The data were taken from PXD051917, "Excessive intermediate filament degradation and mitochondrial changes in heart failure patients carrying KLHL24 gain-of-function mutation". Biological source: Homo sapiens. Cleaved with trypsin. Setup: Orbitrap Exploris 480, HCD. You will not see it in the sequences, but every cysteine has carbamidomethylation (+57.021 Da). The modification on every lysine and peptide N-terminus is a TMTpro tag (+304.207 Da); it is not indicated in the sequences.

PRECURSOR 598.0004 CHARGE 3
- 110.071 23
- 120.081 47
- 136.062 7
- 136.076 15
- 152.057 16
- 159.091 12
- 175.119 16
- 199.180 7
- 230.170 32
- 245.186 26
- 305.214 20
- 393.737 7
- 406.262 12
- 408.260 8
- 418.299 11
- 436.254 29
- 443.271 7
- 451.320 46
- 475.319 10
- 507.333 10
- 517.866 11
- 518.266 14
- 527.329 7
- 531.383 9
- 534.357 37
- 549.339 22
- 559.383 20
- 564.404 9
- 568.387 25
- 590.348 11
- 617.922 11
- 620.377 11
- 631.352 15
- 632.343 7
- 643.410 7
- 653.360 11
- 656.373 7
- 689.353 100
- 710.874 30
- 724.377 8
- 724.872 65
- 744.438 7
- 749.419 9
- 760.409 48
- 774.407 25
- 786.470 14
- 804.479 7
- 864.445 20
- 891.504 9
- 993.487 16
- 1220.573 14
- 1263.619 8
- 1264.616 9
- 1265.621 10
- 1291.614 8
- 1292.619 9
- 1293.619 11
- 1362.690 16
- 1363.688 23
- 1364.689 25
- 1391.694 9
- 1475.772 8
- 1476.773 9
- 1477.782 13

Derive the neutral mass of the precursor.
1790.979 Da. Working: subtract the proton mass 1.00728 from the m/z, then multiply by 3.

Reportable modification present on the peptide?
Negative.

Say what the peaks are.
689.353: b9^2+
724.872: b10^2+
436.254: b1
245.186: y2
774.407: b11^2+
549.339: b2
305.214: intact tag
864.445: b5
993.487: b6
620.377: b3
749.419: b4
408.260: a1

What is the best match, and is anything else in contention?
MLAEDELRDAVLL, 99%

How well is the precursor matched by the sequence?
m/z calculated: 597.9997. Resulting error: +1.2 ppm.

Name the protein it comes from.
ADP-ribosylation factor 1 (ARF1, P84077), residues 110 to 122; number of other genes with the same peptide: 1.

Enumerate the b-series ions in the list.
b1, b2, b3, b4, b5, b6, b9, b10 and b11.

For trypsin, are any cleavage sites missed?
Yes; the enzyme missed 1, after R8.